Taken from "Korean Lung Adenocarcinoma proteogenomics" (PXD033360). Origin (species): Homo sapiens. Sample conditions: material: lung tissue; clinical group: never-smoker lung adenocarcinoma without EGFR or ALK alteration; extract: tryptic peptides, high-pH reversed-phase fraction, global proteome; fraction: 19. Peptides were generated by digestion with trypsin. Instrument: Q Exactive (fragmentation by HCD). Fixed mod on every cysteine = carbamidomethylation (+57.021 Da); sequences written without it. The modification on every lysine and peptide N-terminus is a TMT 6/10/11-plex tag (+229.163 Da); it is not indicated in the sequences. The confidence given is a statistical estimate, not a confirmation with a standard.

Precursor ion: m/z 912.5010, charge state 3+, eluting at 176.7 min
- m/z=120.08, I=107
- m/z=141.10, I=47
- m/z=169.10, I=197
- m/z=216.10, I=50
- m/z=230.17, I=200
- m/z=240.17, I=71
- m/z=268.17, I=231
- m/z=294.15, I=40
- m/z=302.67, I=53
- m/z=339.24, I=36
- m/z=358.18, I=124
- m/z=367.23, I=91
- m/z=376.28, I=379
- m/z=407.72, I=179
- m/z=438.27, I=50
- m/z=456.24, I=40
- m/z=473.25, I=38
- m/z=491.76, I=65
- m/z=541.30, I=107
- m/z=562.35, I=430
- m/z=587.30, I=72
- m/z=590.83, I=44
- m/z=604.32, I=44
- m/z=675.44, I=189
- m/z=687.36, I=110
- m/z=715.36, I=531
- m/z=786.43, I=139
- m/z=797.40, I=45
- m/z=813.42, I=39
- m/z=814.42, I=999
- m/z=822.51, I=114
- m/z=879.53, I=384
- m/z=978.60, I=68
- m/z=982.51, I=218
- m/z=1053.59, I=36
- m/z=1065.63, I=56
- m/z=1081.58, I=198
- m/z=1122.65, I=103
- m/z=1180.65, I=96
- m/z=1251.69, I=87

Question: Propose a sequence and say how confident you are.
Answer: ENNQVPAVVAFSQGSVGFLWK
Probability: 0.99

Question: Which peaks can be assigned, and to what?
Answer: 120.08 is imm. F, 141.10 is internal-PA-CO, 169.10 is internal-PA, 216.10 is internal-SQ, 230.17 is cleaved tag, 268.17 is internal-VPA, 367.23 is internal-VPAV, 376.28 is y1, 438.27 is internal-PAVVA, 473.25 is b2, 562.35 is y2, 587.30 is b3, 675.44 is y3, 687.36 is a4, 715.36 is b4, 786.43 is a5, 797.40 is b5-NH3, 814.42 is b5, 822.51 is y4, 879.53 is y5, 978.60 is y6, 982.51 is b7, 1053.59 is a8, 1065.63 is y7, 1081.58 is b8, 1122.65 is y8, 1180.65 is b9, 1251.69 is b10